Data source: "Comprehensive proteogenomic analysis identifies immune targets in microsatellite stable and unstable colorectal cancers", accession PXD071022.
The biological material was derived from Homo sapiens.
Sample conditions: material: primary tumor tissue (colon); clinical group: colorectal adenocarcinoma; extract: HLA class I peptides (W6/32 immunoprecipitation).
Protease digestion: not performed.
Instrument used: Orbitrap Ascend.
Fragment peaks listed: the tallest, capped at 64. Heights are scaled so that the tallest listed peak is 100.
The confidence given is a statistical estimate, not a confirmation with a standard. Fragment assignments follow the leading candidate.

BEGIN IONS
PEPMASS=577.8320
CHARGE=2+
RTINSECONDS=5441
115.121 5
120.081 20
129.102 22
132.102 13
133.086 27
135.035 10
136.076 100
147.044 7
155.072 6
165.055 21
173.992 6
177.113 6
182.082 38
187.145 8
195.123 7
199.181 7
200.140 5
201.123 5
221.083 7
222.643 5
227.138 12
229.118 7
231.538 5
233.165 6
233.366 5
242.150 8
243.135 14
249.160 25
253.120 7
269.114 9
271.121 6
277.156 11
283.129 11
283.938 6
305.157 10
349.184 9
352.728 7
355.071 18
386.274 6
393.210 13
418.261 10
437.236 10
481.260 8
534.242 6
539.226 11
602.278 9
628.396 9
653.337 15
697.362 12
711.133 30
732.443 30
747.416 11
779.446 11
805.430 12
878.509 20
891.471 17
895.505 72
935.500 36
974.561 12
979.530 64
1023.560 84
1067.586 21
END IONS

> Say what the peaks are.
y1 (132.10) | y6 (779.45) | y7 (878.51) | b2 (277.16) | b6 (732.44) | b7 (895.51) | b8 (1023.56) | y2-18 (242.15) | y2-17 (243.14) | y8-17 (974.56) | a2 (249.16) | imm(Y) (136.08)

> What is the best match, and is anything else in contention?
* YLVRSLYQL (confident, 99%)

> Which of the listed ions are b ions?
b2, b6, b7 and b8.